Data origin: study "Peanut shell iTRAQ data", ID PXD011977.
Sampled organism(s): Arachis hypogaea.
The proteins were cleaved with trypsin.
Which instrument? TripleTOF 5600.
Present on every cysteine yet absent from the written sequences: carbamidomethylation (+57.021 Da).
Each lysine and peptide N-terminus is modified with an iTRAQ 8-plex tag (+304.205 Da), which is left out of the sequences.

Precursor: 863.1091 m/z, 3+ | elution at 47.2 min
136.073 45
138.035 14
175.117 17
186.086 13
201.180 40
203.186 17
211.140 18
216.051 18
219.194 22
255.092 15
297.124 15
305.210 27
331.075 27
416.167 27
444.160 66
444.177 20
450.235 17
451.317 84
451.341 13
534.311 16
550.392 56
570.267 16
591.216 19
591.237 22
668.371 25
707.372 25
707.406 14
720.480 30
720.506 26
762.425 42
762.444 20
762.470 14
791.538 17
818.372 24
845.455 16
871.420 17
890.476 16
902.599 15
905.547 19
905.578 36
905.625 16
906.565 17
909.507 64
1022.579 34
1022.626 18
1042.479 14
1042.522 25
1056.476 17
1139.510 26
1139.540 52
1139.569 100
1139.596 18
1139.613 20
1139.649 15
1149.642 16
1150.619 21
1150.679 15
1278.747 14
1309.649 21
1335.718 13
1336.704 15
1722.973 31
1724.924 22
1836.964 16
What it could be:
1) TQLDFLQQGLPGYDQFGISR (prob. 99%)
Chemical formula: C110[13C]7H179N30[15N]O35 | Calculated mass: 2586.3385 Da | Share of listed intensity explained: 25% | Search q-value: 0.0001 | Source protein: Endonuclease/exonuclease/phosphatase domain-containing protein (Ahy_B01g055184, A0A445AVE3) | Residues: 51-70 | Species: Arachis hypogaea | Measured neutral mass: 2586.305 Da | Residues the ladder does not order: T1-Q2, L3-D4, G12-D14, Q15-S19
Marked peaks: {"y1": 175.117, "y6": 707.372, "y9": 1042.479, "y10": 1139.540, "y10^2": 570.267, "y12": 1309.649, "b2": 534.311, "b4": 762.425, "b5": 909.507, "b6": 1022.579, "b7": 1150.619, "b9": 1335.718, "imm. Y": 136.073, "intact tag": 305.210}